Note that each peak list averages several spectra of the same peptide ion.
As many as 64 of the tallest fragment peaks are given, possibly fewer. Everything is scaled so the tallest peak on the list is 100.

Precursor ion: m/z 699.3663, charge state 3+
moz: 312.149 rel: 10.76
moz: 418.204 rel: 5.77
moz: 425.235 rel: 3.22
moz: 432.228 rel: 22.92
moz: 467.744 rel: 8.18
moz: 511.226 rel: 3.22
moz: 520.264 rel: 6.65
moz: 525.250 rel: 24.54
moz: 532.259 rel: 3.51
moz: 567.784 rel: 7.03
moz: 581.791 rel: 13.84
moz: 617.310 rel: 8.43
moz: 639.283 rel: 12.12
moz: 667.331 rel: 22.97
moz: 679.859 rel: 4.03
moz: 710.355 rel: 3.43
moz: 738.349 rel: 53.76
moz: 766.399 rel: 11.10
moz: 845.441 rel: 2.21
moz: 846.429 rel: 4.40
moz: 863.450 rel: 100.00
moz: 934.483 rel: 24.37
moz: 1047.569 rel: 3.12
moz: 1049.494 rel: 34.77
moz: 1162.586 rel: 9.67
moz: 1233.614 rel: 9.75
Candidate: IEHMQVPVDIAPVFSTANK [very strong]
Calculated mass: 2095.0772 Da
Bond coverage: 10 of 18
Order not shown by the fragments: I1-M4, V8-D9, S15-K19
Fragment ions:
* 863.450 = y8
* 738.349 = b6
* 1049.494 = b9
* 525.250 = b9++
* 667.331 = y6
* 432.228 = y8++
* 581.791 = b10++
* 639.283 = b5
* 766.399 = y7
* 312.149 = int(PVD)
* 1233.614 = b11
* 1162.586 = b10
* 617.310 = b11++
* 520.264 = y5
* 418.204 = b7++
* 846.429 = y8-NH3
* 679.859 = y13++
* 710.355 = a6
* 425.235 = int(PVDI)
* 511.226 = b4
* 1047.569 = y10
* 845.441 = y8-H2O

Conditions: The material is from Zea mays. The spectra were recorded with CID fragmentation.